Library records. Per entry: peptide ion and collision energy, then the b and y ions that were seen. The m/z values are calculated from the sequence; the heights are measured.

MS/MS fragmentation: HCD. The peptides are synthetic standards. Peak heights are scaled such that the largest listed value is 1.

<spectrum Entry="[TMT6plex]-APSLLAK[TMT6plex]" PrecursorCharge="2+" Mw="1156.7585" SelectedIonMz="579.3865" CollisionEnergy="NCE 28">
<peakList>
  <pt MZ="301.207" abundance="1.00" label="b1+"/>
  <pt MZ="376.276" abundance="0.13" label="y1+"/>
  <pt MZ="398.260" abundance="0.01" label="b2+"/>
  <pt MZ="429.287" abundance="0.08" label="y6++"/>
  <pt MZ="447.313" abundance="0.17" label="y2+"/>
  <pt MZ="485.292" abundance="0.04" label="b3+"/>
  <pt MZ="560.397" abundance="0.13" label="y3+"/>
  <pt MZ="598.376" abundance="0.09" label="b4+"/>
  <pt MZ="673.481" abundance="0.03" label="y4+"/>
  <pt MZ="711.460" abundance="0.09" label="b5+"/>
  <pt MZ="760.513" abundance="0.04" label="y5+"/>
  <pt MZ="782.497" abundance="0.06" label="b6+"/>
  <pt MZ="857.566" abundance="0.80" label="y6+"/>
</peakList>
</spectrum>

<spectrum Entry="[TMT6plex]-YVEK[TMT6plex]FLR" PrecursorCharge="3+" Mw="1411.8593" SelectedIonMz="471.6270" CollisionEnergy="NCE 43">
<peakList>
  <pt MZ="175.119" abundance="1.00" label="y1+"/>
  <pt MZ="288.203" abundance="0.09" label="y2+"/>
  <pt MZ="393.234" abundance="0.38" label="b1+"/>
  <pt MZ="396.768" abundance="0.13" label="y4++"/>
  <pt MZ="435.271" abundance="0.07" label="y3+"/>
  <pt MZ="461.290" abundance="0.04" label="y5++"/>
  <pt MZ="489.805" abundance="0.69" label="b4++"/>
  <pt MZ="492.302" abundance="0.30" label="b2+"/>
  <pt MZ="510.824" abundance="0.12" label="y6++"/>
  <pt MZ="563.339" abundance="0.17" label="b5++"/>
  <pt MZ="621.345" abundance="0.27" label="b3+"/>
  <pt MZ="921.572" abundance="0.03" label="y5+"/>
  <pt MZ="1020.640" abundance="0.03" label="y6+"/>
</peakList>
</spectrum>

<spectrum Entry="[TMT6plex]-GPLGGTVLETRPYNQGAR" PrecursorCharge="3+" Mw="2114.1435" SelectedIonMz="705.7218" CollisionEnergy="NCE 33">
<peakList>
  <pt MZ="175.119" abundance="0.27" label="y1+"/>
  <pt MZ="287.192" abundance="0.17" label="b1+"/>
  <pt MZ="303.178" abundance="0.03" label="y3+"/>
  <pt MZ="403.201" abundance="0.07" label="y7++"/>
  <pt MZ="431.236" abundance="0.02" label="y4+"/>
  <pt MZ="481.252" abundance="0.02" label="y8++"/>
  <pt MZ="497.328" abundance="0.05" label="b3+"/>
  <pt MZ="531.776" abundance="1.00" label="y9++"/>
  <pt MZ="545.279" abundance="0.02" label="y5+"/>
  <pt MZ="554.350" abundance="0.03" label="b4+"/>
  <pt MZ="611.371" abundance="0.05" label="b5+"/>
  <pt MZ="655.885" abundance="0.33" label="b11++"/>
  <pt MZ="708.342" abundance="0.02" label="y6+"/>
  <pt MZ="712.419" abundance="0.16" label="b6+"/>
  <pt MZ="805.395" abundance="0.36" label="y7+"/>
  <pt MZ="809.918" abundance="0.06" label="y15++"/>
  <pt MZ="811.488" abundance="0.18" label="b7+"/>
  <pt MZ="842.965" abundance="0.05" label="b14++"/>
  <pt MZ="906.994" abundance="0.03" label="b15++"/>
  <pt MZ="914.987" abundance="0.14" label="y17++"/>
  <pt MZ="924.572" abundance="0.07" label="b8+"/>
  <pt MZ="971.023" abundance="0.17" label="b17++"/>
  <pt MZ="1053.614" abundance="0.20" label="b9+"/>
</peakList>
</spectrum>

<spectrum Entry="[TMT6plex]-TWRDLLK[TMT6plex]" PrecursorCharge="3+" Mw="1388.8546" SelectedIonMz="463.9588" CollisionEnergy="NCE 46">
<peakList>
  <pt MZ="245.184" abundance="0.03" label="y2++"/>
  <pt MZ="331.218" abundance="0.52" label="b1+"/>
  <pt MZ="337.203" abundance="0.10" label="b3++"/>
  <pt MZ="376.276" abundance="1.00" label="y1+"/>
  <pt MZ="394.716" abundance="0.39" label="b4++"/>
  <pt MZ="451.258" abundance="0.06" label="b5++"/>
  <pt MZ="489.360" abundance="0.51" label="y2+"/>
  <pt MZ="517.297" abundance="0.40" label="b2+"/>
  <pt MZ="602.444" abundance="0.18" label="y3+"/>
  <pt MZ="717.471" abundance="0.17" label="y4+"/>
  <pt MZ="788.425" abundance="0.06" label="b4+"/>
</peakList>
</spectrum>

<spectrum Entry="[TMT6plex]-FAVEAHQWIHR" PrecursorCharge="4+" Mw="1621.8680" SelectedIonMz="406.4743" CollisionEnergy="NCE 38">
<peakList>
  <pt MZ="156.593" abundance="0.03" label="y2++"/>
  <pt MZ="175.119" abundance="0.43" label="y1+"/>
  <pt MZ="292.824" abundance="0.02" label="y6+++"/>
  <pt MZ="312.178" abundance="0.36" label="y2+"/>
  <pt MZ="377.239" abundance="0.94" label="b1+"/>
  <pt MZ="425.262" abundance="0.18" label="y3+"/>
  <pt MZ="438.733" abundance="0.12" label="y6++"/>
  <pt MZ="442.745" abundance="0.03" label="b6++"/>
  <pt MZ="448.276" abundance="1.00" label="b2+"/>
  <pt MZ="474.252" abundance="0.02" label="y7++"/>
  <pt MZ="506.774" abundance="0.04" label="b7++"/>
  <pt MZ="538.773" abundance="0.01" label="y8++"/>
  <pt MZ="547.344" abundance="0.16" label="b3+"/>
  <pt MZ="611.341" abundance="0.31" label="y4+"/>
  <pt MZ="676.387" abundance="0.09" label="b4+"/>
  <pt MZ="739.400" abundance="0.28" label="y5+"/>
  <pt MZ="747.424" abundance="0.08" label="b5+"/>
  <pt MZ="876.459" abundance="0.02" label="y6+"/>
  <pt MZ="884.483" abundance="0.01" label="b6+"/>
  <pt MZ="947.496" abundance="0.01" label="y7+"/>
</peakList>
</spectrum>

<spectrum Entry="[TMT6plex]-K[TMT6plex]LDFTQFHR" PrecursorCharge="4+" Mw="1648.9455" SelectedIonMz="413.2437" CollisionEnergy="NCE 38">
<peakList>
  <pt MZ="156.593" abundance="0.02" label="y2++"/>
  <pt MZ="175.119" abundance="0.15" label="y1+"/>
  <pt MZ="294.218" abundance="0.08" label="b1++"/>
  <pt MZ="312.178" abundance="0.09" label="y2+"/>
  <pt MZ="350.760" abundance="0.07" label="b2++"/>
  <pt MZ="408.273" abundance="1.00" label="b3++"/>
  <pt MZ="459.246" abundance="0.11" label="y3+"/>
  <pt MZ="481.807" abundance="0.08" label="b4++"/>
  <pt MZ="532.331" abundance="0.03" label="b5++"/>
  <pt MZ="587.305" abundance="0.03" label="y4+"/>
</peakList>
</spectrum>

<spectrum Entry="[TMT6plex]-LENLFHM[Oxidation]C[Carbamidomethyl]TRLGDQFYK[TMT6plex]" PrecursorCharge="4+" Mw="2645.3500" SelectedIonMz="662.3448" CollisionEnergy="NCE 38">
<peakList>
  <pt MZ="270.173" abundance="0.03" label="y2++"/>
  <pt MZ="343.254" abundance="0.11" label="b1+"/>
  <pt MZ="376.276" abundance="0.54" label="y1+"/>
  <pt MZ="472.297" abundance="0.22" label="b2+"/>
  <pt MZ="492.279" abundance="0.22" label="b6++"/>
  <pt MZ="539.339" abundance="0.49" label="y2+"/>
  <pt MZ="565.797" abundance="0.03" label="b7++"/>
  <pt MZ="586.340" abundance="1.00" label="b3+"/>
  <pt MZ="600.962" abundance="0.09" label="y12+++"/>
  <pt MZ="611.638" abundance="0.08" label="b13+++"/>
  <pt MZ="628.353" abundance="0.08" label="y8++"/>
  <pt MZ="654.324" abundance="0.04" label="b14+++"/>
  <pt MZ="678.877" abundance="0.11" label="y9++"/>
  <pt MZ="686.407" abundance="0.21" label="y3+"/>
  <pt MZ="699.424" abundance="0.99" label="b4+"/>
  <pt MZ="758.893" abundance="0.42" label="y10++"/>
  <pt MZ="814.466" abundance="0.26" label="y4+"/>
  <pt MZ="832.410" abundance="0.14" label="y11++"/>
  <pt MZ="846.492" abundance="0.68" label="b5+"/>
  <pt MZ="900.940" abundance="0.08" label="y12++"/>
  <pt MZ="916.953" abundance="0.04" label="b13++"/>
  <pt MZ="974.474" abundance="0.03" label="y13++"/>
  <pt MZ="986.514" abundance="0.05" label="y6+"/>
</peakList>
</spectrum>

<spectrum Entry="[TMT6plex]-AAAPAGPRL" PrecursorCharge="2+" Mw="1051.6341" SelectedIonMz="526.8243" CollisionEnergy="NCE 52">
<peakList>
  <pt MZ="132.102" abundance="0.02" label="y1+"/>
  <pt MZ="257.161" abundance="0.03" label="y5++"/>
  <pt MZ="301.207" abundance="0.45" label="b1+"/>
  <pt MZ="372.244" abundance="0.70" label="b2+"/>
  <pt MZ="385.256" abundance="0.03" label="y3+"/>
  <pt MZ="442.277" abundance="0.07" label="y4+"/>
  <pt MZ="443.282" abundance="1.00" label="b3+"/>
  <pt MZ="513.314" abundance="0.02" label="y5+"/>
  <pt MZ="540.334" abundance="0.08" label="b4+"/>
  <pt MZ="610.367" abundance="0.08" label="y6+"/>
  <pt MZ="611.371" abundance="0.15" label="b5+"/>
  <pt MZ="668.393" abundance="0.09" label="b6+"/>
  <pt MZ="681.404" abundance="0.03" label="y7+"/>
  <pt MZ="752.441" abundance="0.02" label="y8+"/>
</peakList>
</spectrum>